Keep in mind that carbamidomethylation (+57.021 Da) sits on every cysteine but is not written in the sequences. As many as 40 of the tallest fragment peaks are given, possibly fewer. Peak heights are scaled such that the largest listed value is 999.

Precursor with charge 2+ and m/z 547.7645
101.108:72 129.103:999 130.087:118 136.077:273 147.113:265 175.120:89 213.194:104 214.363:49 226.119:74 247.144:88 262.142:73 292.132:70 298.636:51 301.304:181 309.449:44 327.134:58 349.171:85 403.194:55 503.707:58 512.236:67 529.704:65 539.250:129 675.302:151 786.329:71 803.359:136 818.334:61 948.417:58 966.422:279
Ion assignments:
ion	m/z
y1+	147.11
y2+	262.14
y3+	349.17
y4+	512.24
y5+	675.30
y6+	803.36
y7+	966.42
b7+	948.42
y1-H2O+	129.10
y1-NH3+	130.09
y6-NH3+	786.33
b3-NH3+	403.19
a1+	101.11
precursor-NH3++	539.25
int YQ	292.13
int YY	327.13
immonium Y	136.08
Possible identities:
- KYQYYSN[Deamidated]K (high, 99%)
Modified residues: deamidation on N7
Chemical formula: C51H71N11O16
Theoretical neutral mass: 1093.5080 Da
Error: +5.9 ppm
Bonds covered: 7 of 7
Protein match: Phospholipase A2, membrane associated (PLA2G2A, P14555)
Position in protein: 128-135
Taxon: Homo sapiens
Neutral mass: 1093.514 Da
Residues whose order the peaks leave open: none

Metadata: Biological source: Homo sapiens. Sample conditions: material: articular cartilage; clinical group: normal (Collins grade 0-1); treatment: no treatment; time: 21 days culture; medium: low-glucose phenol red-free DMEM. The peptides result from digestion with trypsin. Instrument and fragmentation method: Q Exactive HF-X, HCD.